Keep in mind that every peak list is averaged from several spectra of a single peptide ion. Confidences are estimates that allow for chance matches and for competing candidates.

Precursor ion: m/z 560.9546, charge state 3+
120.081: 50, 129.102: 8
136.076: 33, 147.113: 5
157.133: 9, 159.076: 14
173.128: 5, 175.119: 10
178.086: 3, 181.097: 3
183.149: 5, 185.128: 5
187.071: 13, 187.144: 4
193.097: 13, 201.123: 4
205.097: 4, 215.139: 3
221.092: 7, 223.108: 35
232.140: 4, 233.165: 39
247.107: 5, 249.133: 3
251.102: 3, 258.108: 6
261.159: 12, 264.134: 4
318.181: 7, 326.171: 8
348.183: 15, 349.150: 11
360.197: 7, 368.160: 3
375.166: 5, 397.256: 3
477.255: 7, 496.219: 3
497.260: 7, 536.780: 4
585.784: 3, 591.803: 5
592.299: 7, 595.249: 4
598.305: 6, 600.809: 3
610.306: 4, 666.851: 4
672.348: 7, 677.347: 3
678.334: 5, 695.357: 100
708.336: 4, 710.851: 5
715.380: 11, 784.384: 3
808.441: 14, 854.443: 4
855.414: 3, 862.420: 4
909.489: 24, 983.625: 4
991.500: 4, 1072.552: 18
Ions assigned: 175.119: y1 +R; 232.140: y2 +G; 360.197: y3 +Q; 497.260: y4 +H; 249.133: y4++; 598.305: y5 +T; 695.357: y6 +P; 348.183: y6++; 808.441: y7 +I; 909.489: y8 +T; 1072.552: y9 +Y; 536.780: y9++; 600.809: y10++ +Q; 710.851: y12++ +GY; 784.384: y13++ +F; 261.159: b2 +IF; 318.181: b3 +G; 677.347: y6-H2O; 678.334: y6-NH3; 591.803: y10-H2O++; 233.165: a2; 187.144: internal-TI-CO; 193.097: internal-GY-CO; 205.097: internal-FG; 215.139: internal-TI; 221.092: internal-GY; 349.150: internal-GYQ; 368.160: internal-FGY; 496.219: internal-FGYQ; 120.081: immonium F; 136.076: immonium Y; 592.299: y10-H2O++ isotope
Sequence: IFGYQYTIPTHQGR, 99%
PTMs: none; Elemental formula: C78H113N21O21; Calculated mass: 1679.8420 Da; Protein match: Tryptophanase (tnaA, P0A853); Protein's organism: Escherichia coli; Stretches of unproven order: none

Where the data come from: Source species: Escherichia coli. Fragmentation: HCD.